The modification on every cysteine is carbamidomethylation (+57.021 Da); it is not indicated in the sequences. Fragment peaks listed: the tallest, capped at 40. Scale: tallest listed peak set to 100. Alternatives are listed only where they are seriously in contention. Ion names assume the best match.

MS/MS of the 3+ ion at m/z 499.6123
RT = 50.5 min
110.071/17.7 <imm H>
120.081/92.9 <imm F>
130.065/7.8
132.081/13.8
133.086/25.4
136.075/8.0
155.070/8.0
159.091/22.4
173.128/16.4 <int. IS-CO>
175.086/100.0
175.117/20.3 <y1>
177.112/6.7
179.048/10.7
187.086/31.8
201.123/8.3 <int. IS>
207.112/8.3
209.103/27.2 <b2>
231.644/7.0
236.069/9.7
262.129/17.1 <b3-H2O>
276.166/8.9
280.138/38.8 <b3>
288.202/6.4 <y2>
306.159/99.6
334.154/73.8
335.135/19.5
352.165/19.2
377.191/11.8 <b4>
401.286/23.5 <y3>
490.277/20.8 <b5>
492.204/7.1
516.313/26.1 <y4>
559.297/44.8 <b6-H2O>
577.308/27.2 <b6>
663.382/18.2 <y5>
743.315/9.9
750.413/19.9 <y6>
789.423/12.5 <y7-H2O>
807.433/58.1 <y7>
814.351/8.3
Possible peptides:
1) HAAPISLGSFDLLR, very strong, 99%
Mods: none; Chemical formula: C68H109N19O19; Calculated mass: 1495.8147 Da; Precursor mass error: +0.2 ppm; Bond coverage: 12 of 13; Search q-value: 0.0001; Neutral mass: 1495.815 Da

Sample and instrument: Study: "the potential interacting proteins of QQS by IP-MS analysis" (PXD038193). The sample material stems from Arabidopsis thaliana. Recorded for this sample: material: anthers; time: flower stage 12-15; genotype: wild type; extract: anti-FLAG immunoprecipitation. Proteins were subjected to digestion with trypsin. Precursors were fragmented using HCD; instrument: LTQ.